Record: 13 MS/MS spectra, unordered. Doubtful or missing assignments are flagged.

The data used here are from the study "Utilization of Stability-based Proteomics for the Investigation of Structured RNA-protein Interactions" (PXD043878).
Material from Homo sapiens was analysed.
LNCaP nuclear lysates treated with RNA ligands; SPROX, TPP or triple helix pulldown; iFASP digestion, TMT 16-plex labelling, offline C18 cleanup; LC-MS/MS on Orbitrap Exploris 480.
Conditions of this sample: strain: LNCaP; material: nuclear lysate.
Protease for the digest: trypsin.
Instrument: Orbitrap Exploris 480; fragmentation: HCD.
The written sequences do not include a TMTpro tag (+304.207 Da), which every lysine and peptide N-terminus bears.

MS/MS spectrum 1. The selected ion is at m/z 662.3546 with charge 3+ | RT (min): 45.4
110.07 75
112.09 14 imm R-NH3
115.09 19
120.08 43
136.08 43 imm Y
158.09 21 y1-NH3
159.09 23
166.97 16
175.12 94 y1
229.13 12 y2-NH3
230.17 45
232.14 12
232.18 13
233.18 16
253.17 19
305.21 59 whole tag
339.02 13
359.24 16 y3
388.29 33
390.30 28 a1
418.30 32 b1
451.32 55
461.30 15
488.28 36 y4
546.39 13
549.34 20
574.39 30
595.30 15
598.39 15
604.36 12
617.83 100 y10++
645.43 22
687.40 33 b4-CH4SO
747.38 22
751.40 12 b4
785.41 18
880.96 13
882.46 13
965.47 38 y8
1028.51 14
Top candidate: IM[+15.9949]ADIRAQYDELAR
ID confidence: fairly confident, 90%
Backbone bonds with an ion: 6 of 13
Measured neutral mass: 1984.042 Da
Residues the ladder does not order: M2-D4, I5-R6, A7-D10, L12-A13

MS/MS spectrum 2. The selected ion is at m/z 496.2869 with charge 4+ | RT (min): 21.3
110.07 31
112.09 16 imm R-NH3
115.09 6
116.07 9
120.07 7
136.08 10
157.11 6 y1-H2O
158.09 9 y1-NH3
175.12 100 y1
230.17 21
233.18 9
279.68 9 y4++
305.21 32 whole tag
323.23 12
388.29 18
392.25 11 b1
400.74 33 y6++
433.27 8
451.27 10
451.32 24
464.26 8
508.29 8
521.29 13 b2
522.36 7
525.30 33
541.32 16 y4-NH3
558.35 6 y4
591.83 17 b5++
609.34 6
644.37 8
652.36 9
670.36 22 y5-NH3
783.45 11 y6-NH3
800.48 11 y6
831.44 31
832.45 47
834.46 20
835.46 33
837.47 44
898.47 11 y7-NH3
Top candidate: SENKDIENLRR
ID confidence: confident, 99%
Backbone bonds with an ion: 5 of 10
Measured neutral mass: 1981.118 Da
Residues the ladder does not order: N3-D5, I6-E7, N8-R10

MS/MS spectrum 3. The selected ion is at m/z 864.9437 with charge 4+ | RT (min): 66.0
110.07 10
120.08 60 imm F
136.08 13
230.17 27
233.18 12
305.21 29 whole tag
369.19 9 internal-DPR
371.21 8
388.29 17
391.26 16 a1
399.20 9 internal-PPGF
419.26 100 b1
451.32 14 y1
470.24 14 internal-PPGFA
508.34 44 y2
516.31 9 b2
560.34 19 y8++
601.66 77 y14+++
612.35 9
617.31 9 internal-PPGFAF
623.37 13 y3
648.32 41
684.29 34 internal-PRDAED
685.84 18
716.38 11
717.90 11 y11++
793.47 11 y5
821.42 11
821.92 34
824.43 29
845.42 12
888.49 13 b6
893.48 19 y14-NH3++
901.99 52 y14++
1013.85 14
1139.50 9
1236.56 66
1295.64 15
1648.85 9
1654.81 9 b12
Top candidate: NPPGFAFVEFEDPRDAEDAVRGLDGK
ID confidence: fairly confident, 90%
Backbone bonds with an ion: 10 of 25
Measured neutral mass: 3455.746 Da
Residues the ladder does not order: P3-A6, F7-D12, P13-D15, A16-D18, A19-R21, G22-L23

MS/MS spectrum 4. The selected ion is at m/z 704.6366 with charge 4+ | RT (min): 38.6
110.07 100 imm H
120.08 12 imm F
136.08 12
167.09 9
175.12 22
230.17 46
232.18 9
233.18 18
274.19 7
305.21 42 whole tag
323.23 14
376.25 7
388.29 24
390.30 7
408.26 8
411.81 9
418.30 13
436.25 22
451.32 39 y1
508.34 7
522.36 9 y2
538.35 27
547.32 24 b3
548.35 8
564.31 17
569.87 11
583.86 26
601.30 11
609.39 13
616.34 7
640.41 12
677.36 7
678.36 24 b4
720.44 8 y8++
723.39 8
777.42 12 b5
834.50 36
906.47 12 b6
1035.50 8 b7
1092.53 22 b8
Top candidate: GNAMVEEGHFAAEDVKAK
ID confidence: confident, 99%
Backbone bonds with an ion: 9 of 17
Measured neutral mass: 2814.517 Da
Residues the ladder does not order: G1-A3, H9-F10, A11-K16

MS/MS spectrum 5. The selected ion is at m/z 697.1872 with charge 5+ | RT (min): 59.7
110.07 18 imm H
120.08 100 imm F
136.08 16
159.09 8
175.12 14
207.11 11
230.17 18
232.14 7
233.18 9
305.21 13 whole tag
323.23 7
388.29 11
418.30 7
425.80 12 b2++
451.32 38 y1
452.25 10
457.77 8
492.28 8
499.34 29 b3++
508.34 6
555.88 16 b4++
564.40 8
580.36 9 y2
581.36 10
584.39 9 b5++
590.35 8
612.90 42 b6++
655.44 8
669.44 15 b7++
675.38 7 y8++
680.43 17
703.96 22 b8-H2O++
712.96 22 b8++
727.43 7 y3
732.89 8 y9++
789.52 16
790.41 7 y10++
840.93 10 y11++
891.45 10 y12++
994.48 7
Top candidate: KLFIGGLSFETTDDSLREHFEK
ID confidence: confident, 99%
Backbone bonds with an ion: 15 of 21
Measured neutral mass: 3480.900 Da
Residues the ladder does not order: K1-L2, F9-E10, S15-H19

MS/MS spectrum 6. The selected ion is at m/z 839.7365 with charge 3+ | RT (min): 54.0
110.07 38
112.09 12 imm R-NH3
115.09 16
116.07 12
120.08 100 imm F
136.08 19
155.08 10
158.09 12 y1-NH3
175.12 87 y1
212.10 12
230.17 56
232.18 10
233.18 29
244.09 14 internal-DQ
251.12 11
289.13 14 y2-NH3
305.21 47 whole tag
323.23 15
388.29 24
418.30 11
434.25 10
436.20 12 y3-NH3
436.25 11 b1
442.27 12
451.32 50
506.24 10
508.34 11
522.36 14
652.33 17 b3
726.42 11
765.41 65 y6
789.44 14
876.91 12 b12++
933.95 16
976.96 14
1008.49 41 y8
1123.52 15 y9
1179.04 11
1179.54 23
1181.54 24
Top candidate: MTDTERDQIDQDAQIFMR
ID confidence: fairly confident, 90%
Backbone bonds with an ion: 6 of 17
Measured neutral mass: 2516.188 Da
Residues the ladder does not order: T2-D3, T4-I9, Q11-D12, A13-M17

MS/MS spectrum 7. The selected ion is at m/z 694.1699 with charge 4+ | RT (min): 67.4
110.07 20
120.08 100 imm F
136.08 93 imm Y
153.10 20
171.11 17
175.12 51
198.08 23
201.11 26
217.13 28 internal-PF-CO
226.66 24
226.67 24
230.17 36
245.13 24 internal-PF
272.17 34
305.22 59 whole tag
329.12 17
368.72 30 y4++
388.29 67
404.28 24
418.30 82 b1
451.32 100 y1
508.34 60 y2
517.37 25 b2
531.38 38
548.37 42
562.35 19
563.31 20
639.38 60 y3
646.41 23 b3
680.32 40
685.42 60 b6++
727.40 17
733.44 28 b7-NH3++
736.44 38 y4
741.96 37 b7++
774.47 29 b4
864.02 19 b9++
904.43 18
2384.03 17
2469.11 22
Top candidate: LVEQYKLPFLPTPMGK
ID confidence: confident, 99%
Backbone bonds with an ion: 11 of 15
Measured neutral mass: 2772.650 Da
Residues the ladder does not order: Y5-K6, P8-F9, L10-T12

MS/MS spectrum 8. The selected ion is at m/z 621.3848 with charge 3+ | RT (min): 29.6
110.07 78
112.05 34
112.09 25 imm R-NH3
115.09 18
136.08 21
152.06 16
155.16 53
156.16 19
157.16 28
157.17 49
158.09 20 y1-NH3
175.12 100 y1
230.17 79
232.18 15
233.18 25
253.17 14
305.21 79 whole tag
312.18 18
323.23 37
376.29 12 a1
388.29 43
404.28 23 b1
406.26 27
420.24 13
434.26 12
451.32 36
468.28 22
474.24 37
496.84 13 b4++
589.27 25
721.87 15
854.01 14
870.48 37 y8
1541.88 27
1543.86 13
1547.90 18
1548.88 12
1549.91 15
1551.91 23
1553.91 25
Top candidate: VVGKPAQLGTQR
ID confidence: fairly confident, 90%
Backbone bonds with an ion: 3 of 11
Measured neutral mass: 1861.133 Da
Residues the ladder does not order: V2-K4, P5-Q11

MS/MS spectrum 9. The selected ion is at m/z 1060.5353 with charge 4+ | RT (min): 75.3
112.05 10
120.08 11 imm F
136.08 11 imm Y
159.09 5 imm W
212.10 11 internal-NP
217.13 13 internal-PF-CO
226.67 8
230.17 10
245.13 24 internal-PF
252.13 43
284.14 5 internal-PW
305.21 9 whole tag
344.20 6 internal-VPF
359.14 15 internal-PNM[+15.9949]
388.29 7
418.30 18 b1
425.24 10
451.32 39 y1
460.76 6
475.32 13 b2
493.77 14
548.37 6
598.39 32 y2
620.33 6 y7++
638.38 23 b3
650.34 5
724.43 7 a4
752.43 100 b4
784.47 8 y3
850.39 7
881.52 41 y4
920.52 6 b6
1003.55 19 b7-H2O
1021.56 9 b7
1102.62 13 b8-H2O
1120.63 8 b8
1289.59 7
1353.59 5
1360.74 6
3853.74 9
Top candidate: IGYNPATVPFVPISGWHGDNM[+15.9949]LEPSPNM[+15.9949]PWFK
ID confidence: fairly confident, 90%
Backbone bonds with an ion: 12 of 31
Measured neutral mass: 4238.112 Da
Residues the ladder does not order: P5-A6, P9-S25, P26-M28

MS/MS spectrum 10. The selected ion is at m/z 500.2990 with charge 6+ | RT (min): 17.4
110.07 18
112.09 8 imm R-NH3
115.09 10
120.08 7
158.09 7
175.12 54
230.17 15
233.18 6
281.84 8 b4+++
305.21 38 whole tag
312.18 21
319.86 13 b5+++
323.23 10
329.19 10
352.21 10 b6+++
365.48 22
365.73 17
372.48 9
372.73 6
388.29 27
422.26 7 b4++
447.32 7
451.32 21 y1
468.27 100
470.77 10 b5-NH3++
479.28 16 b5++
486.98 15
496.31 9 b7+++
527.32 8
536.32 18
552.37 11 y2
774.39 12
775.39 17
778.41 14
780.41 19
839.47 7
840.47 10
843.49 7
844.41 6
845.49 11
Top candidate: RRPENPKPQDGKETK
ID confidence: fairly confident, 90%
Backbone bonds with an ion: 6 of 14
Measured neutral mass: 2995.750 Da
Residues the ladder does not order: R1-E4, P8-E13

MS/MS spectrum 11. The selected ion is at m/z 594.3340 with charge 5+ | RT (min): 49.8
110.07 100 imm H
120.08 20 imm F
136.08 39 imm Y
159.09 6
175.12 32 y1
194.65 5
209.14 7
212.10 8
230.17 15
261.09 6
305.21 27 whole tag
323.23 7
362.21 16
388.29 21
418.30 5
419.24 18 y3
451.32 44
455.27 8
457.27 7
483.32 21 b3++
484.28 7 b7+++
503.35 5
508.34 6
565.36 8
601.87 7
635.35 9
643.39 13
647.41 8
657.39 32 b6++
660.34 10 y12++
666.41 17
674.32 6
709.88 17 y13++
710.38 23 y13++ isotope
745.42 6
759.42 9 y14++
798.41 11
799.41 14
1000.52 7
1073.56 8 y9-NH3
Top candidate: KLDYGQHVVAGTPGRVFDMIR
ID confidence: fairly confident, 90%
Backbone bonds with an ion: 7 of 20
Measured neutral mass: 2966.634 Da
Residues the ladder does not order: K1-D3, Y4-Q6, A10-D18, M19-I20

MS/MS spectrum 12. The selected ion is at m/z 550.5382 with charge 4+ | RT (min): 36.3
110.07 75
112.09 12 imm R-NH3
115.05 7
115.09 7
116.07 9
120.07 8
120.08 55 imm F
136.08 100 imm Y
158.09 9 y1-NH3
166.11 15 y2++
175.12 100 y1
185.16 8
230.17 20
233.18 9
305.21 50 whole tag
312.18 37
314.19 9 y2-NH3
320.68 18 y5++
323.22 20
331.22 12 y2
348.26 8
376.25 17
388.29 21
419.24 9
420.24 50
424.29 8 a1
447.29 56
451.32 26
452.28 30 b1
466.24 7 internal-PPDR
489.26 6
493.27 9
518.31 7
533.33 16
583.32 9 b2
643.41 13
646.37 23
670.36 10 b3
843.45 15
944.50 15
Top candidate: FMSAYEQRIEPPDRR
ID confidence: fairly confident, 90%
Backbone bonds with an ion: 6 of 14
Measured neutral mass: 2198.124 Da
Residues the ladder does not order: A4-E10, P11-D13

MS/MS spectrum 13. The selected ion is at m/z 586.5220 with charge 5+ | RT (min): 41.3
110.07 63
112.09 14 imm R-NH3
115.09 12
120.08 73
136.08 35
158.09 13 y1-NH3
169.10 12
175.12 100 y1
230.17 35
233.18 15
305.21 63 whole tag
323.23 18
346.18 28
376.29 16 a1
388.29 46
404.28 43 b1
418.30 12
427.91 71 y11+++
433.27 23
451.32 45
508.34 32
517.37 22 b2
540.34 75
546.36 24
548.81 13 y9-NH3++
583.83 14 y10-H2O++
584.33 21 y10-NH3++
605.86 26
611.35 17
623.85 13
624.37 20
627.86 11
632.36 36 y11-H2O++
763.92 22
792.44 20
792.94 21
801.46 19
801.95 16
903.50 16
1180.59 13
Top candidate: VLM[+15.9949]ATNRPDTLDPALMRPGRLDR
ID confidence: tentative, 40%
Lower-ranked matches: VLMATNRPDTLDPALM[+15.9949]RPGRLDR (doubtful, 20%)
Positional isomers that this scan does not fully resolve.
Measured neutral mass: 2927.574 Da